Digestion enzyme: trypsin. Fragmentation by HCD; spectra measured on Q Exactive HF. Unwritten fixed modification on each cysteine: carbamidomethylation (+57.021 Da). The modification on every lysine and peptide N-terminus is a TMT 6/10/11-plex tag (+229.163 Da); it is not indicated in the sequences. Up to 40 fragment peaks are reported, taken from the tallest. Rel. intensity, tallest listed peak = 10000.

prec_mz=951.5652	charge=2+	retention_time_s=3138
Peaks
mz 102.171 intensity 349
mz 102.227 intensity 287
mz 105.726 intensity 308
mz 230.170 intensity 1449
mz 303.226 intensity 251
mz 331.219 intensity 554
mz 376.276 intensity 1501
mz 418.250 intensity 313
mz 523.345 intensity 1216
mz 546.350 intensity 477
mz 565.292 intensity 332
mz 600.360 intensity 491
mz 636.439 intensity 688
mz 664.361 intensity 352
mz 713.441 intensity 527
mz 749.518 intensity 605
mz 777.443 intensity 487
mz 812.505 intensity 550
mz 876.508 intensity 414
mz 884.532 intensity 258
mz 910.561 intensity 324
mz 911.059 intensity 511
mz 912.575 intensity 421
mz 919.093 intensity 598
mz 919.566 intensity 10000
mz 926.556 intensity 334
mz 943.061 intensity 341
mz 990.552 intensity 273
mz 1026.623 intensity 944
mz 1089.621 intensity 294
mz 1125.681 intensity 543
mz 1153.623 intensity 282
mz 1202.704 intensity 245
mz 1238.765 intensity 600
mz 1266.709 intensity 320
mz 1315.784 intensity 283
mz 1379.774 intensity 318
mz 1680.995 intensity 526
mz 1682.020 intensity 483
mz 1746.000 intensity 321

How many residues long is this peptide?
12 residues in total.

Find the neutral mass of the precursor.
In daltons, 1901.116, from (m/z − 1.00728) × 2.

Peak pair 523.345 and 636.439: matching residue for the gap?
The peaks are 113.094 apart, matching leucine or isoleucine (L/I) with residue mass 113.084.

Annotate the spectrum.
376.28 is y1; 523.35 is y2; 636.44 is y3; 749.52 is y4; 912.58 is y5; 1026.62 is y6; 1125.68 is y7; 1238.77 is y8; 331.22 is b1; 418.25 is b2; 565.29 is b3; 664.36 is b4; 777.44 is b5; 876.51 is b6; 990.55 is b7; 1153.62 is b8; 1266.71 is b9; 1379.77 is b10; 600.36 is b4-CH4SO; 713.44 is b5-CH4SO; 812.51 is b6-CH4SO; 926.56 is b7-CH4SO; 1089.62 is b8-CH4SO; 1202.70 is b9-CH4SO; 1315.78 is b10-CH4SO; 303.23 is a1; 919.57 is precursor-CH4SO^2; 943.06 is precursor-NH3^2; 230.17 is tag ion

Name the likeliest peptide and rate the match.
TSM(ox)VLVNYLLFK - 0.99